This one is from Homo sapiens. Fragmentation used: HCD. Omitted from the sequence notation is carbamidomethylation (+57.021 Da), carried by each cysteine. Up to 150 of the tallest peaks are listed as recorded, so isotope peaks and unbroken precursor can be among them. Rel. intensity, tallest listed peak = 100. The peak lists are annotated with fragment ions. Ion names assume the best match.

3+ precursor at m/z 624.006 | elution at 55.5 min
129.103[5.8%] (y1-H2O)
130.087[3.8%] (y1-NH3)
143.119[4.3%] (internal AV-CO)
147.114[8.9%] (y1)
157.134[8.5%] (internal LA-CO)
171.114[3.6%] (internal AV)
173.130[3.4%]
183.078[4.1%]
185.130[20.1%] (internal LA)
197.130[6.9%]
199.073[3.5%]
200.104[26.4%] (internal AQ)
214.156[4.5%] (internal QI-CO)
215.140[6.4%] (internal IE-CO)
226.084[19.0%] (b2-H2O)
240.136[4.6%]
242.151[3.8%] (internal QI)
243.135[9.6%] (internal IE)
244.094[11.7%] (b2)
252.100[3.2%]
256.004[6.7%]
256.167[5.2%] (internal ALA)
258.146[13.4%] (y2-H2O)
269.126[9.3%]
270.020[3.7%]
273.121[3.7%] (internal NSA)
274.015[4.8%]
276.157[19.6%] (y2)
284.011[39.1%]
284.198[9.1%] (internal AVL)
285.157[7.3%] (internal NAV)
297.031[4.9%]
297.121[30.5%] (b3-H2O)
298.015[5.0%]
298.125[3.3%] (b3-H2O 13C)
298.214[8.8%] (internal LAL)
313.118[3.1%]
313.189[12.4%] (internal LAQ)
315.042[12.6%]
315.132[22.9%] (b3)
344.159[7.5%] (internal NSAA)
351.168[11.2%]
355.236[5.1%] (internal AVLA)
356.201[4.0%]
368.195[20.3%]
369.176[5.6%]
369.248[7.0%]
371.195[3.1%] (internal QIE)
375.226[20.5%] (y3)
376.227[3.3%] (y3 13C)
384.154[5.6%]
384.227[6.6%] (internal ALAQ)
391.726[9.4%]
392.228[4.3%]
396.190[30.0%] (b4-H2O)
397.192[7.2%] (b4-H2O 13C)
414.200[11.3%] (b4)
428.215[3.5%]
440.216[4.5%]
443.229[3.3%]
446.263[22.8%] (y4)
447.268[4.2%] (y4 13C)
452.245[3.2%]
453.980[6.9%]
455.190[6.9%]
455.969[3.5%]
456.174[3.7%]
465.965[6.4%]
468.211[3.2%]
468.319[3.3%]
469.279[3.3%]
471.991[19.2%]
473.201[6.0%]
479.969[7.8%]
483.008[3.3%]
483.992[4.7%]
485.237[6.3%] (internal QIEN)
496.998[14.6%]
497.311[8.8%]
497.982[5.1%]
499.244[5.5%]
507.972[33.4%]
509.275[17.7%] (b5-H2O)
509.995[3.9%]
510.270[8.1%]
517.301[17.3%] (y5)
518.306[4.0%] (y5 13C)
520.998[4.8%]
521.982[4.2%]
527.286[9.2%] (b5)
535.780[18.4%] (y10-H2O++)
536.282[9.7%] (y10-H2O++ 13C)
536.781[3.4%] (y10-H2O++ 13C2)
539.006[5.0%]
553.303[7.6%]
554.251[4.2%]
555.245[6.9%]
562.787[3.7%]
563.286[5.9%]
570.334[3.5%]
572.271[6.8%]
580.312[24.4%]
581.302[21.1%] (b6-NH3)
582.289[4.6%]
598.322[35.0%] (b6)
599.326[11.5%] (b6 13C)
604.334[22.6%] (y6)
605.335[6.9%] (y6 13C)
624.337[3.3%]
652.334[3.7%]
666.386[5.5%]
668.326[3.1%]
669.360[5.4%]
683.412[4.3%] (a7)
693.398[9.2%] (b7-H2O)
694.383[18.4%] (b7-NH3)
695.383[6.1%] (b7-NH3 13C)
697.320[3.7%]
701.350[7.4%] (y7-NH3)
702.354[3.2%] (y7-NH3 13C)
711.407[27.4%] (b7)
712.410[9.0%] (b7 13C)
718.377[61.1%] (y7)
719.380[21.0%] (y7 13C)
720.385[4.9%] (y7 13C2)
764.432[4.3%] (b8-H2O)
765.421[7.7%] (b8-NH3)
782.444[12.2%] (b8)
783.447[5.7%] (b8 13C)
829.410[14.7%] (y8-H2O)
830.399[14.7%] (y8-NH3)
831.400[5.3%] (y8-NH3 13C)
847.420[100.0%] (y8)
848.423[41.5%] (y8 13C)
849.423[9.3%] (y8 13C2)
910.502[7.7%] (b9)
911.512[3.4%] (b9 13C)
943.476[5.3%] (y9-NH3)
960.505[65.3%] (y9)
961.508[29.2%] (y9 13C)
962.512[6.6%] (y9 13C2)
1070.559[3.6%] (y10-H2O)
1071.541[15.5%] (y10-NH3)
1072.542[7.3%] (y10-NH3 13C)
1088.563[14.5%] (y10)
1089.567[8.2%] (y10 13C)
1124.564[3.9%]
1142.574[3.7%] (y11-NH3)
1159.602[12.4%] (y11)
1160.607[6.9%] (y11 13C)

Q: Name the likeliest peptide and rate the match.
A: ENAVLALAQIENSAAVEK (high, 99%)

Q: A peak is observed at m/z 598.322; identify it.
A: The peak at m/z 598.322 comes from b6, that is, the first 6 residues (ENAVLA), charge 1+.

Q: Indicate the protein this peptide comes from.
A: Guanylate-binding protein 2 (GBP2, P32456), residues 311 to 328.

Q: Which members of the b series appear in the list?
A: b2, b3, b4, b5, b6, b7, b8 and b9.

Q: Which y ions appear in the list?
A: y1, y2, y3, y4, y5, y6, y7, y8, y9, y10 and y11.